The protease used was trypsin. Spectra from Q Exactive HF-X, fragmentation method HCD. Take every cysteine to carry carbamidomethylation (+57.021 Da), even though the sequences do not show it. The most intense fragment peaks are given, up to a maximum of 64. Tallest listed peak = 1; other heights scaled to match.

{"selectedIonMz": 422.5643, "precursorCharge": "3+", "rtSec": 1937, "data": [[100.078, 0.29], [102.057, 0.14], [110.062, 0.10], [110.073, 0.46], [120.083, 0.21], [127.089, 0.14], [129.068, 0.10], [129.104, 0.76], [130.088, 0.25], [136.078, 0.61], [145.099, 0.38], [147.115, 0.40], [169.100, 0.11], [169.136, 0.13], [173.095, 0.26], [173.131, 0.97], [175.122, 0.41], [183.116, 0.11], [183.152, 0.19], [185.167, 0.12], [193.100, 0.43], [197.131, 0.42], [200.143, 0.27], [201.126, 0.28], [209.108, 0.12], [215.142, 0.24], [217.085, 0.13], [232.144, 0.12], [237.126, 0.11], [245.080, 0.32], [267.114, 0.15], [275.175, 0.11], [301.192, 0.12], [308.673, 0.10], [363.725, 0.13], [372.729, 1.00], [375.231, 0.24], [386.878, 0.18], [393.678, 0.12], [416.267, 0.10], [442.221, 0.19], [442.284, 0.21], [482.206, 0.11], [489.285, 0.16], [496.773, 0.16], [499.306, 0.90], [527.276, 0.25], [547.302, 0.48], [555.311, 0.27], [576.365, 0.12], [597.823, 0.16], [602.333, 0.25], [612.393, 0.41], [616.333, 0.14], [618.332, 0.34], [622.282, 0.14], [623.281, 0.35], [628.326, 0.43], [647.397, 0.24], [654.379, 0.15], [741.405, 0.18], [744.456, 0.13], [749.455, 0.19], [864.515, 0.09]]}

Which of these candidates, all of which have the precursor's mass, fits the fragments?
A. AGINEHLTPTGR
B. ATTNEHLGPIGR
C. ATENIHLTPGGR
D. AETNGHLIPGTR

B = ATTNEHLGPIGR. Counting the matched b and y ions gives 5 for A, 11 for B, 5 for C and 2 for D.

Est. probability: 0.99
Fragment annotation: 102.057 = imm(E) | 110.073 = imm(H) | 145.099 = a2 | 173.095 = b2 | 175.122 = y1 | 232.144 = y2 | 375.231 = y7 2+ | 442.284 = y4 | 482.206 = int TNEH | 496.773 = y9 2+ | 499.306 = y5 | 547.302 = y10 2+ | 597.823 = y11 2+ | 612.393 = y6 | 749.455 = y7